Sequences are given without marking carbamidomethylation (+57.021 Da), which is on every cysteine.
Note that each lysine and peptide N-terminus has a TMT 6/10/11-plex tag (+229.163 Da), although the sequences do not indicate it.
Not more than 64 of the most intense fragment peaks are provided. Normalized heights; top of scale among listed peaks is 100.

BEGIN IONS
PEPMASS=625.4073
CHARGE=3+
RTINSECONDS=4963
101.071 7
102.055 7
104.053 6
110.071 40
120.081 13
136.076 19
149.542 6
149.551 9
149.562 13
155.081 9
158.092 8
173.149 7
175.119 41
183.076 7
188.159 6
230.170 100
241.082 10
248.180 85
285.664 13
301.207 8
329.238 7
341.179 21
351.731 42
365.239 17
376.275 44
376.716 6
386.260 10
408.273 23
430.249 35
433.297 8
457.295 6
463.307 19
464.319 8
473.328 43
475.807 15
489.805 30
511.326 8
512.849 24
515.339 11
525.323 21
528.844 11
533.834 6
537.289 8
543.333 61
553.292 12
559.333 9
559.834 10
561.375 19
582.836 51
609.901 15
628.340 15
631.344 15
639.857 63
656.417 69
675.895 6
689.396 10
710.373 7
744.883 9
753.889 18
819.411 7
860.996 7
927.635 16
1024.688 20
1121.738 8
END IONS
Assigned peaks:
* 102.055 = immonium E
* 230.170 = intact tag
* 301.207 = b1
* 376.275 = y1
* 430.249 = b2
* 464.319 = y4++
* 473.328 = y2
* 512.849 = y5++
* 515.339 = a3
* 525.323 = b3-H2O
* 543.333 = b3
* 561.375 = y6++
* 609.901 = y7++
* 656.417 = b4
* 927.635 = y4
* 1024.688 = y5
* 1121.738 = y6
Peptide: AEIIPPPPKPK
Estimated confidence: 99%
Formula: C81[13C]12H155N16[15N]3O20
Calculated mass: 1873.2009 Da
Precursor error: -0.5 ppm
Intensity explained: 40%
Measured neutral mass: 1873.200 Da
Order not shown by the fragments: P8-K9

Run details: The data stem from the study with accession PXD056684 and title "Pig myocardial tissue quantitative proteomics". Source organism: Sus scrofa domesticus. Recorded for this sample: strain: Large White; material: myocardial tissue. Digested with trypsin. For these measurements the instrument was Orbitrap Fusion and fragmentation was done by HCD.